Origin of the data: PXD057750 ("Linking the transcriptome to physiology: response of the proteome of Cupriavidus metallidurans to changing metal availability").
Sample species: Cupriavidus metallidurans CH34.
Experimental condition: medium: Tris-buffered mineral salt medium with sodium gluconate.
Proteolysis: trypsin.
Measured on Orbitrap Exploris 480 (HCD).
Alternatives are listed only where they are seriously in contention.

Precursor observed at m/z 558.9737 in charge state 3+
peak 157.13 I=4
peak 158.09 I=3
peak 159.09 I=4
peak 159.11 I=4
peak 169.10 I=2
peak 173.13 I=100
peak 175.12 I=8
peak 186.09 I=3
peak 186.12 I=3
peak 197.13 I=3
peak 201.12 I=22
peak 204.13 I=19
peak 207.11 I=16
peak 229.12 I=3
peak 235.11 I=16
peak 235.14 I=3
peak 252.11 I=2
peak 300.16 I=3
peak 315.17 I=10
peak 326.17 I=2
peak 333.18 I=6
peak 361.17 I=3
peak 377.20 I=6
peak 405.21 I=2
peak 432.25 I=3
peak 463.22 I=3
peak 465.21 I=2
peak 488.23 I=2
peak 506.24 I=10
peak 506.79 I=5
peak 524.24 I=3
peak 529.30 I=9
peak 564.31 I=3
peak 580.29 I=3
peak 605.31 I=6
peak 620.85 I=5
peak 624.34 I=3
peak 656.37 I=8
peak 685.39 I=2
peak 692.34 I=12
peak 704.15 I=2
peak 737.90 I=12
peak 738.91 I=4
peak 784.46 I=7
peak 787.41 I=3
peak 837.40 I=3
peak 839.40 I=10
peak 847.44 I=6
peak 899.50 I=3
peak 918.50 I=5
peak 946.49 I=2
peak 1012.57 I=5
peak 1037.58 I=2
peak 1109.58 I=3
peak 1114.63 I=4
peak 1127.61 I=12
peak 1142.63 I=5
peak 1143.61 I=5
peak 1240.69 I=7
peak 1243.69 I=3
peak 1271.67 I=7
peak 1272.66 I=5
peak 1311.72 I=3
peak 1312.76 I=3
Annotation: y2+ at 204.13, y3+ at 333.18, y4+ at 432.25, y5+ at 529.30, y7+ at 784.46, y8+ at 899.50, y9+ at 1012.57, y9++ at 506.79, y10+ at 1127.61, y10++ at 564.31, y11+ at 1240.69, y11++ at 620.85, y12+ at 1311.72, y12++ at 656.37, y13++ at 737.90, b2+ at 201.12, b11+ at 1243.69, y2-H2O+ at 186.12, y3-H2O+ at 315.17, y10-H2O+ at 1109.58, a2+ at 173.13, internal-VP at 197.13, internal-YA-CO at 207.11, internal-LD at 229.12, internal-YA at 235.11, internal-ALD at 300.16, internal-PVE at 326.17, internal-YALD at 463.22
Sequences that fit: {"TVYALDIDRVPVEGK": "confident"}
Modifications: none | Precursor error: +0.3 ppm | Bonds covered: 11 of 14 | Source protein: Phospholipid-binding protein (ybhB, Q1LRC1) | Organism: Cupriavidus metallidurans | Residues whose order the peaks leave open: T1-V2, R9-V10, G14-K15